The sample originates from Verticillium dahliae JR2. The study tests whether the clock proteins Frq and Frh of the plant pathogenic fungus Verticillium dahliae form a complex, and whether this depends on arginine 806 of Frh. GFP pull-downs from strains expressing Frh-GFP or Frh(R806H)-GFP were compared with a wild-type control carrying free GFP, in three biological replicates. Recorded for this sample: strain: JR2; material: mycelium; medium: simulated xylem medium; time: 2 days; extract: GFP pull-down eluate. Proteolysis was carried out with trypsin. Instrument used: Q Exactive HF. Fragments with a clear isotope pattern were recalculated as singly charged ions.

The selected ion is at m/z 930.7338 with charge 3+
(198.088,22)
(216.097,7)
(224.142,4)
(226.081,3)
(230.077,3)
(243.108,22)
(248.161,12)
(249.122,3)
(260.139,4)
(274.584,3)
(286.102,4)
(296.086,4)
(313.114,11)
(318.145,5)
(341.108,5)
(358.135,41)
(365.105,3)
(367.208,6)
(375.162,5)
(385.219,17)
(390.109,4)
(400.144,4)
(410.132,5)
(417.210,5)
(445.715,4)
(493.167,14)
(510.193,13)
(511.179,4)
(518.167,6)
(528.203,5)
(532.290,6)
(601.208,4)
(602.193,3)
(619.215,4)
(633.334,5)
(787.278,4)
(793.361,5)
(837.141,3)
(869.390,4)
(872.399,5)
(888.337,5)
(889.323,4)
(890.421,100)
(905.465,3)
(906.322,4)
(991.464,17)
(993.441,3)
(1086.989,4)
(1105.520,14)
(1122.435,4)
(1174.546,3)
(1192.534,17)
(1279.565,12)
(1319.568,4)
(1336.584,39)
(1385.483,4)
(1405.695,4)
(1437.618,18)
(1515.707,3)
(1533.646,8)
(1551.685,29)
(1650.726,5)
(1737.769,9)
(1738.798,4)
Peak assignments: NT-H2O internal = 198.088, NT internal = 216.097, b2-NH3 = 226.081, ND internal = 230.077, b2 = 243.108, y2 = 248.161, TF internal = 249.122, b3-NH3 = 341.108, b3 = 358.135, y3-H2O = 367.208, y3 = 385.219, NDC[Carbamidomethyl] internal = 390.109, y7 2+ = 445.715, b4 = 518.167, y4 = 532.290, b5-H2O = 601.208, b5-NH3 = 602.193, b5 = 619.215, y5 = 633.334, b6-H2O = 787.278, y6 = 793.361, y16 2+ = 869.390, y7-H2O = 872.399, b7-H2O = 888.337, b7-NH3 = 889.323, y7 = 890.421, y8 = 991.464, y18 2+ = 993.441, y9 = 1105.520, b9-H2O = 1122.435, y10-H2O = 1174.546, y10 = 1192.534, y11 = 1279.565, y12-NH3 = 1319.568, y12 = 1336.584, y13 = 1437.618, y14-H2O = 1533.646, y14 = 1551.685, y15 = 1650.726, y16 = 1737.769
Matches: {"[Carbamidomethyl]-ANDC[Carbamidomethyl]TWTFSVNTGSSNTPC[Carbamidomethyl]TFHTK": 0.75}
Precursor neutral mass: 2789.180 Da